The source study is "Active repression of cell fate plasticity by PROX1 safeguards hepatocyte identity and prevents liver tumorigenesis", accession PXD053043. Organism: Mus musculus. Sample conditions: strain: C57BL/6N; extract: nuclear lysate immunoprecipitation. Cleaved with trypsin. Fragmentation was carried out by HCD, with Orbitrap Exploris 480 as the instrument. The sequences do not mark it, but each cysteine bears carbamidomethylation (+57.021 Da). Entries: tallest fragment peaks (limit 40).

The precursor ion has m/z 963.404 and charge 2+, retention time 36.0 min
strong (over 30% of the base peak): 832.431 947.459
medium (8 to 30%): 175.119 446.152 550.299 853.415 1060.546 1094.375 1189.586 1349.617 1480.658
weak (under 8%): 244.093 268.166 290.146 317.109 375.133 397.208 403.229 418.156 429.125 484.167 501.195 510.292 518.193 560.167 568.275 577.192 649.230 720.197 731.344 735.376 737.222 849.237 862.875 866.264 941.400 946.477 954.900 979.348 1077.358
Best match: SDNEMCELDPGQFIDR (99%)
Mods: only the fixed ones
Calculated mass: 1924.7931 Da
Intensity explained: 86%
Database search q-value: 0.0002
Observed mass: 1924.793 Da
Order not fixed by the main ion series: S1-N3, G11-Q12
What each peak is:
175.119	y1
244.093	internal-NE
290.146	y2
317.109	b3
375.133	internal-NEM
403.229	y3
418.156	a4
429.125	b4-NH3
446.152	b4
518.193	internal-CELD
550.299	y4
560.167	b5-NH3
577.192	b5
720.197	b6-NH3
735.376	y6
737.222	b6
832.431	y7
849.237	b7-NH3
866.264	b7
947.459	y8
979.348	b8
1060.546	y9
1077.358	b9-NH3
1094.375	b9
1189.586	y10
1349.617	y11
1480.658	y12